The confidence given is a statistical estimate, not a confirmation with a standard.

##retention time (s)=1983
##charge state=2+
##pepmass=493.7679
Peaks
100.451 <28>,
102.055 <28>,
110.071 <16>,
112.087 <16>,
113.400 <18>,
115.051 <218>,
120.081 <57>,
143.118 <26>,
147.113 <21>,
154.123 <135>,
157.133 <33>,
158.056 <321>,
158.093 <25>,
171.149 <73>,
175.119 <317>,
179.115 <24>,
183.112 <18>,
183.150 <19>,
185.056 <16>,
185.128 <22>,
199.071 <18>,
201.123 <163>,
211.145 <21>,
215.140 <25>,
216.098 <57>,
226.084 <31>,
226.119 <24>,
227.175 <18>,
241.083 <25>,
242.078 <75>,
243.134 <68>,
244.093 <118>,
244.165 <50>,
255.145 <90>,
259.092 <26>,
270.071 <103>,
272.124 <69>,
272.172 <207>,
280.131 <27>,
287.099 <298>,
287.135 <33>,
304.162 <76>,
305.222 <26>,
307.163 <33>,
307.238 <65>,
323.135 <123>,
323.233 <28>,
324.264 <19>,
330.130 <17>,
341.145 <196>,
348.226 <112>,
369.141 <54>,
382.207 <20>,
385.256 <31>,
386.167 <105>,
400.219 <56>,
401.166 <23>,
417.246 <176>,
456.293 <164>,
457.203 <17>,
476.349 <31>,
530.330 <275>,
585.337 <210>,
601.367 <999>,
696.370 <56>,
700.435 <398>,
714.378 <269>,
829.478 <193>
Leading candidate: [+43.0058]-NEVALLER
Estimated probability: 0.90
Other candidates: n/a
Formula: C41H71N13O15; Error: +2.0 ppm; From protein: Cation-dependent mannose-6-phosphate receptor (M6pr, P24668); Taxon: Mus musculus; Order taken from the database: none
Peak annotations:
| m/z | ion |
|---|---|
| 175.12 | y1 |
| 304.16 | y2 |
| 417.25 | y3 |
| 530.33 | y4 |
| 601.37 | y5 |
| 700.44 | y6 |
| 829.48 | y7 |
| 158.06 | b1 |
| 287.10 | b2 |
| 386.17 | b3 |
| 457.20 | b4 |
| 158.09 | y1-17 |
| 287.14 | y2-17 |
| 400.22 | y3-17 |
| 270.07 | b2-17 |
| 369.14 | b3-17 |
| 157.13 | internal AL-28 |
| 185.13 | internal AL |
| 215.14 | internal LE-28 |
| 227.18 | internal LL |
| 243.13 | internal LE |
| 102.06 | imm E |
| 112.09 | imm R-17 |

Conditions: Taxonomy: Mus musculus. Experimental condition: strain: NIH3T3; material: cell lysate; extract: biotinylated 20(S)-hydroxycholesterol probe pulldown. Proteins were digested with trypsin. Precursor fragmentation: HCD.